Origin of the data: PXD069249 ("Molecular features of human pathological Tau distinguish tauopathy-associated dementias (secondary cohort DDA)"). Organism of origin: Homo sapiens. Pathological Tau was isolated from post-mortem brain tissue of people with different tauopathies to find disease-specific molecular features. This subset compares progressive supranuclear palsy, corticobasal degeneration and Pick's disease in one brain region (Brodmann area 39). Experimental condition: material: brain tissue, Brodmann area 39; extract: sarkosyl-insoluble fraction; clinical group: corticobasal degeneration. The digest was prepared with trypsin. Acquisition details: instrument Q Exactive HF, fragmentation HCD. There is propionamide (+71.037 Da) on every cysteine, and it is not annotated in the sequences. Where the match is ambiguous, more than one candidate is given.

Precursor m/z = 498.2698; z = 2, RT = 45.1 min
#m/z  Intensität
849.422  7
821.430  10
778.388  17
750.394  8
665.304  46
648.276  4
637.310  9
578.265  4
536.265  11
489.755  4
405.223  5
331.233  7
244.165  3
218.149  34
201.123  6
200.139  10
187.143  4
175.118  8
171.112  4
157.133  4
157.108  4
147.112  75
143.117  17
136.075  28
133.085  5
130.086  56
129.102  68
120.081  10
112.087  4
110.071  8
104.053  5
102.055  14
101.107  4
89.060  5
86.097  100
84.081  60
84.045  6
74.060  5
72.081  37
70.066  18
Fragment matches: T immonium 74.060 | E-H2O immonium 84.045 | K-NH3 immonium 84.081 | L/I immonium 86.097 | K immonium 101.107 | E immonium 102.055 | M immonium 104.053 | R-NH3 immonium 112.087 | F immonium 120.081 | y1-H2O 129.102 | y1-NH3 130.086 | y1 147.112 | y2-H2O 200.139 | y2-NH3 201.123 | y2 218.149 | y3 331.233 | b3 405.223 | precursor-NH3(2+) 489.755 | b4 536.265 | a5 637.310 | b5-NH3 648.276 | b5 665.304 | a6 750.394 | b6 778.388 | a7 821.430 | b7 849.422
Assignment: RFTMELAK
Confidence in the match: 0.99
Modified residues: none
Elemental formula: C44H74N12O12S
Calculated mass: 994.5270 Da
Bond coverage: 5 of 7
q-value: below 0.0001
Observed mass: 994.525 Da
Order not fixed by the main ion series: R1-T3